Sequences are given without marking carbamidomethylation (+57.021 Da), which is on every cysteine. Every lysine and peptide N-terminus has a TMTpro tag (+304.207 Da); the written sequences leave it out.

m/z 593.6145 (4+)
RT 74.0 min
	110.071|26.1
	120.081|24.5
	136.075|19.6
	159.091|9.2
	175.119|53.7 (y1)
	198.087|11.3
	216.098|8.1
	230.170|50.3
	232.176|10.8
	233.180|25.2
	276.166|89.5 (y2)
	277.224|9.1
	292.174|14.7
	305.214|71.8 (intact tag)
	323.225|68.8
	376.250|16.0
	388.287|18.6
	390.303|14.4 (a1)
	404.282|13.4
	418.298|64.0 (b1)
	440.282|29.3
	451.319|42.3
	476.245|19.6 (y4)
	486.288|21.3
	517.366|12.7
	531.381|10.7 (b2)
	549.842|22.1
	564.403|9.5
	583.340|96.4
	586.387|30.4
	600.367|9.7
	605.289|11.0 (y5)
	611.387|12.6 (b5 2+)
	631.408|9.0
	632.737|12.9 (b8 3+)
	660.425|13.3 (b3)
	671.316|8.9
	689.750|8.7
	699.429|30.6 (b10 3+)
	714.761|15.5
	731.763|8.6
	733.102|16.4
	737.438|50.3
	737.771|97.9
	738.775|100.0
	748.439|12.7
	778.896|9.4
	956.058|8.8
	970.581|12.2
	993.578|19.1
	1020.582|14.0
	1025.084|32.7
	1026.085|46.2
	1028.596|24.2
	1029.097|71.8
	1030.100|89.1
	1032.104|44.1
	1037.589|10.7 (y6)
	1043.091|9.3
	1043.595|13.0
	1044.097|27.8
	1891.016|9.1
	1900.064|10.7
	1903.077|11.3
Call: LLEEKLKEAETR (prob. 99%)
Mods: only the fixed ones | Molecular formula: C87[13C]21H186N20[15N]6O31 | Theoretical neutral mass: 2370.4304 Da | Error: -0.6 ppm | Intensity explained: 23% | Bonds covered: 9 of 11 | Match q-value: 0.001 | Source protein: Tropomyosin beta chain (TPM2, P07951) | Location: 227-238 | Organism: Homo sapiens | Observed mass: 2370.429 Da

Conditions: The sample originates from Homo sapiens. Digestion: trypsin. Precursors were fragmented using HCD; instrument: Orbitrap Exploris 480.